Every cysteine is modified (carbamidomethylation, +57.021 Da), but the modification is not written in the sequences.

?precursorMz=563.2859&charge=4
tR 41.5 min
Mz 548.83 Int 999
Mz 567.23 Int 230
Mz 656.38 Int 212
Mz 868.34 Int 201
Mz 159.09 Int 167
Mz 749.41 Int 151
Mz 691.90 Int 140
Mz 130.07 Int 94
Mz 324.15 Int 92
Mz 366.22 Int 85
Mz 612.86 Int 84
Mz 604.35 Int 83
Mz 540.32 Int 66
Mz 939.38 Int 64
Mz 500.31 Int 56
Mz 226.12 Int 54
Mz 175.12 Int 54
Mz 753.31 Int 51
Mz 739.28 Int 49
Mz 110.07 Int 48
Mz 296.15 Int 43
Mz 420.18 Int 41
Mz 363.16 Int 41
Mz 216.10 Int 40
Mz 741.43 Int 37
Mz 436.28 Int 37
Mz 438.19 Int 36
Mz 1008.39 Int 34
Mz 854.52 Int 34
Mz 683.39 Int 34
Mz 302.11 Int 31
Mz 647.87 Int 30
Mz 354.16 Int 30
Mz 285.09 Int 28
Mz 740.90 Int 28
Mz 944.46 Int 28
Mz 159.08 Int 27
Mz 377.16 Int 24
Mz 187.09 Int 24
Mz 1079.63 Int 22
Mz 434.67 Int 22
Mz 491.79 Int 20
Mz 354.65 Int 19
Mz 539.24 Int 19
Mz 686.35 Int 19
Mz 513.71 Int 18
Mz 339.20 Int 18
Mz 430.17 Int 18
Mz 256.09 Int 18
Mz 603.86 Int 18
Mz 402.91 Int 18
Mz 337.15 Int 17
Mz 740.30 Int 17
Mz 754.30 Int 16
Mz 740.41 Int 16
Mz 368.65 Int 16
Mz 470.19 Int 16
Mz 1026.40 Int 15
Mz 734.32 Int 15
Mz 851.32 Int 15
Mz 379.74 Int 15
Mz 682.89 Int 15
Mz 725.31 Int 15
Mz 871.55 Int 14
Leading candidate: HWNEWDASQPQLQSVRRI [99%]
Modified residues: none
Calculated mass: 2249.1090 Da
Precursor error: +2.4 ppm
Protein: Beta-crystallin B3 (CRYBB3, P26998)
Location: 180-197
Neutral mass: 2249.114 Da
Matched peaks: 110.07: imm(H) | 159.08: int(AS) | 159.09: imm(W) | 216.10: int(SQ) | 226.12: int(QP) | 296.15: a2 | 302.11: int(WD) | 324.15: b2 | 339.20: int(PQL) | 366.22: y9+++ | 368.65: b5-NH3++ | 377.16: b5++ | 379.74: y6++ | 420.18: b3-H2O | 430.17: int(WNE) | 434.67: b6++ | 436.28: y7++ | 438.19: b3 | 470.19: b7++ | 491.79: y8-NH3++ | 500.31: y8++ | 513.71: b8++ | 539.24: a4 | 540.32: y9-NH3++ | 548.83: y9++ | 567.23: b4 | 603.86: y10-H2O++ | 604.35: y10-NH3++ | 612.86: y10++ | 647.87: y11-NH3++ | 656.38: y11++ | 682.89: y12-H2O++ | 683.39: y12-NH3++ | 691.90: y12++ | 725.31: a5 | 740.41: y13-H2O++ | 740.90: y13-NH3++ | 749.41: y13++ | 753.31: b5 | 854.52: y7-NH3 | 868.34: b6 | 871.55: y7 | 939.38: b7 | 1008.39: b8-H2O | 1026.40: b8 | 1079.63: y9-NH3

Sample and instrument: The sample is from Homo sapiens. Fragmentation = HCD.